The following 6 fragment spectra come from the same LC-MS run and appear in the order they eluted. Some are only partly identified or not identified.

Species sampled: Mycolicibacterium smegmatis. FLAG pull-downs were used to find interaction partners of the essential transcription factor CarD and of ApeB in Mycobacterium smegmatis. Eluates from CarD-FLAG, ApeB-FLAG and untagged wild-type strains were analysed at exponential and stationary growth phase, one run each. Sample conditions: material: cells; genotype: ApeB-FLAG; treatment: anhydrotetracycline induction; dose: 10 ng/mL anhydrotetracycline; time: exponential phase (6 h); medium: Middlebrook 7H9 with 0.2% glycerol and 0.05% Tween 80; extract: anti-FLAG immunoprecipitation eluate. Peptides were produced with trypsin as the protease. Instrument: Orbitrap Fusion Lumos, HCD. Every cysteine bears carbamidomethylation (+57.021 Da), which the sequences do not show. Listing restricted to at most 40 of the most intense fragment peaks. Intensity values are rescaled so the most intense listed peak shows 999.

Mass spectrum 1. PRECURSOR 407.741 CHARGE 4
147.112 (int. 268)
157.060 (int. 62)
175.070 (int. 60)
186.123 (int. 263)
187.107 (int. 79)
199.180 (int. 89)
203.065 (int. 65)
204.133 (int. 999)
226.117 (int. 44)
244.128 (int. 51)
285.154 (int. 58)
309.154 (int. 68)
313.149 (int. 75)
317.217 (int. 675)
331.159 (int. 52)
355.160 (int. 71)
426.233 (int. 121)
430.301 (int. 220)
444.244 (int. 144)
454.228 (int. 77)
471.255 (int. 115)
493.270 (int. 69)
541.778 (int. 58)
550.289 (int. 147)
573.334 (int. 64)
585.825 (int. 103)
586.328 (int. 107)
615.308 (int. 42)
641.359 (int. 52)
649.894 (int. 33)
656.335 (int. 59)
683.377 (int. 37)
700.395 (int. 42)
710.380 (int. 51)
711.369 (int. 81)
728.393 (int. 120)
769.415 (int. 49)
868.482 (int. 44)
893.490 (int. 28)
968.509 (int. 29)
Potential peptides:
* SDKLNGLKENVIIGK: confident
Formula: C71H126N20O23 | Calculated mass: 1626.9305 Da
Peaks accounted for: y1 at 147.112 | a2 at 175.070 | y2-H2O at 186.123 | y2-NH3 at 187.107 | b2 at 203.065 | y2 at 204.133 | int. DK at 244.128 | int. LNG at 285.154 | b3-H2O at 313.149 | y3 at 317.217 | b3 at 331.159 | b4-H2O at 426.233 | y4 at 430.301 | b4 at 444.244 | int. DKLN at 471.255 | b9²⁺ at 493.270 | b10-NH3²⁺ at 541.778 | b10²⁺ at 550.289 | b6 at 615.308 | a7 at 700.395 | b7-H2O at 710.380 | b7-NH3 at 711.369 | b7 at 728.393 | b9-NH3 at 968.509

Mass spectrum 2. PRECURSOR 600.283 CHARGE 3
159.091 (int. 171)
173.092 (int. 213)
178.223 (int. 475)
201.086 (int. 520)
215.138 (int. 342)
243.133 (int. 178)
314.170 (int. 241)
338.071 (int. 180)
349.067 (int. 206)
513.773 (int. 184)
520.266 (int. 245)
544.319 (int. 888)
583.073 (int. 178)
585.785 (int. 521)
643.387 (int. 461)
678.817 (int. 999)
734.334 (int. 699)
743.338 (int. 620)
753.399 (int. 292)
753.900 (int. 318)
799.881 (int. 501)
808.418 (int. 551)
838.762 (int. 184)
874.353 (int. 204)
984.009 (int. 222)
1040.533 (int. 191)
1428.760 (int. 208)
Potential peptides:
* AEIEGEMGDSHVGLQAR: fairly confident
Formula: C73H119N23O28S | Calculated mass: 1797.8316 Da
Peaks accounted for: a2 at 173.092 | b2 at 201.086 | int. EI-CO at 215.138 | int. EI at 243.133 | b3 at 314.170 | y10²⁺ at 520.266 | y5 at 544.319 | y11²⁺ at 585.785 | y6 at 643.387 | y13²⁺ at 678.817 | y14-H2O²⁺ at 734.334 | y14²⁺ at 743.338 | y15²⁺ at 799.881

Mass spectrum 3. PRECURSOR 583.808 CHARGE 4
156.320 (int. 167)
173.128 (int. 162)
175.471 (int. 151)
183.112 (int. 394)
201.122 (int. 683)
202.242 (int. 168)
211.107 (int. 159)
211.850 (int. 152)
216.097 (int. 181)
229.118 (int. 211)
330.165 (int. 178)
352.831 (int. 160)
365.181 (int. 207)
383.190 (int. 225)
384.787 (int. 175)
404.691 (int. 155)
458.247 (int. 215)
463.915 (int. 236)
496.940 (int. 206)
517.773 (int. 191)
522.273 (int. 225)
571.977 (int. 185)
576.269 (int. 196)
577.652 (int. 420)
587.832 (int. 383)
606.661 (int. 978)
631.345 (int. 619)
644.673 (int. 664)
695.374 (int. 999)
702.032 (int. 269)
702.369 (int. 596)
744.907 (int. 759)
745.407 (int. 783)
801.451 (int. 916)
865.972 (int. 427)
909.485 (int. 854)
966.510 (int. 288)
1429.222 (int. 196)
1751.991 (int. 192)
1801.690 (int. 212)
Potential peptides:
* EVATNSELVQSGKSEISELRR: fairly confident
Formula: C96H166N30O37 | Calculated mass: 2331.2030 Da
Peaks accounted for: a2 at 201.122 | b2-H2O at 211.107 | int. TN at 216.097 | b2 at 229.118 | int. SEL at 330.165 | b4-H2O at 383.190 | y12³⁺ at 463.915 | y13³⁺ at 496.940 | y15³⁺ at 577.652 | y10²⁺ at 587.832 | y16³⁺ at 606.661 | y11²⁺ at 631.345 | y17³⁺ at 644.673 | y12²⁺ at 695.374 | y19³⁺ at 702.032 | y19³⁺ isotope at 702.369 | y13²⁺ at 744.907 | y13²⁺ isotope at 745.407 | y14²⁺ at 801.451 | y15²⁺ at 865.972 | y16²⁺ at 909.485 | y17²⁺ at 966.510

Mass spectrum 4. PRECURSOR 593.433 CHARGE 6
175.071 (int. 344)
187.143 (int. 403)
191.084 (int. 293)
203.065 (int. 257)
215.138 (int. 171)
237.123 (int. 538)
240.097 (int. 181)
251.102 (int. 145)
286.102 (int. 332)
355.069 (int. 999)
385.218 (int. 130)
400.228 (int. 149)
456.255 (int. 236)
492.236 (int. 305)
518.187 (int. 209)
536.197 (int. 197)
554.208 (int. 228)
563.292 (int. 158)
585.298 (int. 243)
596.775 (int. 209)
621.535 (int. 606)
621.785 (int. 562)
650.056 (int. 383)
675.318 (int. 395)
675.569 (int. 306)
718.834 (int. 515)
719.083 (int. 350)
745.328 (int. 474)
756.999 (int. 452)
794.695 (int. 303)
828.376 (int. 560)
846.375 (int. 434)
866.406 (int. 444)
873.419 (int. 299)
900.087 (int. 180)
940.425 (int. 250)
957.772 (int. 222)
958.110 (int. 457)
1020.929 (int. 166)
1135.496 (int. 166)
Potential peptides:
* DSTYSMSSTLTLTKDEYERHNSYTCEATHK: fairly confident
Formula: C148H227N41O57S2 | Calculated mass: 3554.5566 Da
Peaks accounted for: a2 at 175.071 | b2 at 203.065 | b3-H2O at 286.102 | y3 at 385.218 | y4 at 456.255 | b5-H2O at 536.197 | b5 at 554.208 | y5 at 585.298 | y6 at 745.328 | y18³⁺ at 756.999 | y19³⁺ at 794.695 | y20³⁺ at 828.376 | y7 at 846.375 | y24³⁺ at 957.772 | y24³⁺ isotope at 958.110

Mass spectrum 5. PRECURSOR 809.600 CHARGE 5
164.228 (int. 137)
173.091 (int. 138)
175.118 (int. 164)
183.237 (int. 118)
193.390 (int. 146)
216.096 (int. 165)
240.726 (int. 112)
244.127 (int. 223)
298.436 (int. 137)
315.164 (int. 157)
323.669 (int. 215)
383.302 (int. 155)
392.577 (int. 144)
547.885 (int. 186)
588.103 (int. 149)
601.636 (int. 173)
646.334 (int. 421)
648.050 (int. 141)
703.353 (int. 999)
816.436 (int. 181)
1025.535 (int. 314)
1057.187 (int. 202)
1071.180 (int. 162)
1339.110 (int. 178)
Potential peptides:
* TAAAFALACDQAGVPLQRYEHRADLPCGSTIGPMTAAR: tentative
Peaks accounted for: b2 at 173.091 | y1 at 175.118 | b3 at 244.127 | b4 at 315.164 | y6²⁺ at 323.669 | y6 at 646.334 | y7 at 703.353 | y8 at 816.436

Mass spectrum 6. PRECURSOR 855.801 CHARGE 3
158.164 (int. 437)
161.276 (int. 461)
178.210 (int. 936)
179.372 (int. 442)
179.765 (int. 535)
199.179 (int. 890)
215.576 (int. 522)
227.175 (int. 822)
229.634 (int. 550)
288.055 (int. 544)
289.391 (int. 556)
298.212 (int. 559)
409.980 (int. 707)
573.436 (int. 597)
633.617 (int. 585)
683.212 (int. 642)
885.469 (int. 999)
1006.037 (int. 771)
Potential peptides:
* LLAAGEGIAPLSSEQAAVRLEDQVK: tentative
Peaks accounted for: a2 at 199.179 | b2 at 227.175 | b3 at 298.212 | y16²⁺ at 885.469 | y19²⁺ at 1006.037